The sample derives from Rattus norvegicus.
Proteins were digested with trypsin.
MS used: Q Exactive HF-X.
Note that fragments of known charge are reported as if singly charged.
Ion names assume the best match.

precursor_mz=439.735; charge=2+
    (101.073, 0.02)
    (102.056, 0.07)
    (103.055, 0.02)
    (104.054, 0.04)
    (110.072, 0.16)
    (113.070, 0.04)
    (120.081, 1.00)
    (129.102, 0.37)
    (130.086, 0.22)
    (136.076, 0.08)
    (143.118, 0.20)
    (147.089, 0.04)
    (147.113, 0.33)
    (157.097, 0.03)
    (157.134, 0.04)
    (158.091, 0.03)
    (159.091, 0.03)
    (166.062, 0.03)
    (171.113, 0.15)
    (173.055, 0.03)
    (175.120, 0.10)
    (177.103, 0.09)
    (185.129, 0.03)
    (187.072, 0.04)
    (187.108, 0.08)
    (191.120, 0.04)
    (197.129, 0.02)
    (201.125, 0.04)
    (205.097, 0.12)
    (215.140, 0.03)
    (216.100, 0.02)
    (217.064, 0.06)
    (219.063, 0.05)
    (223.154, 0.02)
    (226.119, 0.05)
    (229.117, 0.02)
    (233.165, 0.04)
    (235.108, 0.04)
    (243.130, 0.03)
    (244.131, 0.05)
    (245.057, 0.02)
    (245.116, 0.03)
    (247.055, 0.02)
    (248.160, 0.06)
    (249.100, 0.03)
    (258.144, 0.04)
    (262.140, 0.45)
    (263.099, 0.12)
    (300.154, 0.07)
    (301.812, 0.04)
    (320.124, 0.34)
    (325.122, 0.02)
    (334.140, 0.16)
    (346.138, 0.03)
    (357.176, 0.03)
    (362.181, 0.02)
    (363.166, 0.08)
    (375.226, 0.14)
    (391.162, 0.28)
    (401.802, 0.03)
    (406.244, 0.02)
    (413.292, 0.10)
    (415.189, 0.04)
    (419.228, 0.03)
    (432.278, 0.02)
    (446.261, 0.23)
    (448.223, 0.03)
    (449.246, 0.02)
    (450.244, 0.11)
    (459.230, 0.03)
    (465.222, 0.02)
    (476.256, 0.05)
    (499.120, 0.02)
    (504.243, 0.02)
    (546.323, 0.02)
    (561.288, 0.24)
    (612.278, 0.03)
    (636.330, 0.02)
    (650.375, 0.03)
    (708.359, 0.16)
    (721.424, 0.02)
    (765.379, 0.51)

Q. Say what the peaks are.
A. {"147.113": "y1 +K", "262.140": "y2 +D", "375.226": "y3 +I", "446.261": "y4 +A", "561.288": "y5 +D", "708.359": "y6 +F", "765.379": "y7 +G", "171.113": "b2 +LG", "504.243": "b5 +FDA", "129.102": "y1-H2O", "130.086": "y1-NH3", "244.131": "y2-H2O", "245.116": "y2-NH3", "143.118": "a2", "157.134": "internal-AI-CO", "177.103": "internal-GF-CO", "185.129": "internal-AI", "187.072": "internal-DA", "201.125": "internal-ID-CO", "205.097": "internal-GF", "229.117": "internal-ID", "300.154": "internal-DAI", "320.124": "internal-GFD", "334.140": "internal-FDA", "391.162": "internal-GFDA", "120.081": "F immonium"}

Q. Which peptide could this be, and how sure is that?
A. LGFDAIDK (99%)